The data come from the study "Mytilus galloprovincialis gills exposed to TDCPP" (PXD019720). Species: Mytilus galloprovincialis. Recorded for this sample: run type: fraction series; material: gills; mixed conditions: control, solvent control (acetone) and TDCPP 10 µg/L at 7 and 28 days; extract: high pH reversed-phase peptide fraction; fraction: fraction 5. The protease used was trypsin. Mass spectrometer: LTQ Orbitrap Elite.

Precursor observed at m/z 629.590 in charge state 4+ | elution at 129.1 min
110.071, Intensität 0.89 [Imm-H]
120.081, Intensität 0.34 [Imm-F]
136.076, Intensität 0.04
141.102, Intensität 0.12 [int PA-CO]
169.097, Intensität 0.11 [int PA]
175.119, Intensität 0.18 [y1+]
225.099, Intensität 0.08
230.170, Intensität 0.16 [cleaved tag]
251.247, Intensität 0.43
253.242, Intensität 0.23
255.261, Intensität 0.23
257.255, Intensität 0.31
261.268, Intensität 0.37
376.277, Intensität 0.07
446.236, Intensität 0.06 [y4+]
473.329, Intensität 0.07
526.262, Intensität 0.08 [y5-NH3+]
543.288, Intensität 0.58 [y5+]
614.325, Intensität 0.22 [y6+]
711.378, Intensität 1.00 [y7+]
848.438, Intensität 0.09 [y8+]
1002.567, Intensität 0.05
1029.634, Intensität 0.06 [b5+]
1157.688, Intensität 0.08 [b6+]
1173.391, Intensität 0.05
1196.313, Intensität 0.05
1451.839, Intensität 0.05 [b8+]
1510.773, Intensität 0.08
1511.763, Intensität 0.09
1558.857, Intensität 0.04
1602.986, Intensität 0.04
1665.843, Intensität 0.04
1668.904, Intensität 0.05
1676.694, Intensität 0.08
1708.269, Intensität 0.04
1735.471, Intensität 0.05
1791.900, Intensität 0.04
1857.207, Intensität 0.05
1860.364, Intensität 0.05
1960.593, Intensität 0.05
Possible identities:
1) [+229.1629]-AK[+229.1629]EIEQFFTDHPAPAAER, 99%
Mods: a TMT 6/10/11-plex tag on the N-terminus and a TMT 6/10/11-plex tag on K2; Formula: C108[13C]8H177N27[15N]2O33; Theoretical neutral mass: 2514.3273 Da; Share of listed intensity explained: 60%; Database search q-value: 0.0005; Protein: Aminopeptidase (MGAL_10B019629, A0A8B6D196); Position in protein: 890-907; Observed mass: 2514.331 Da; Residues whose order the peaks leave open: A1-E5, T9-D10, A15-E17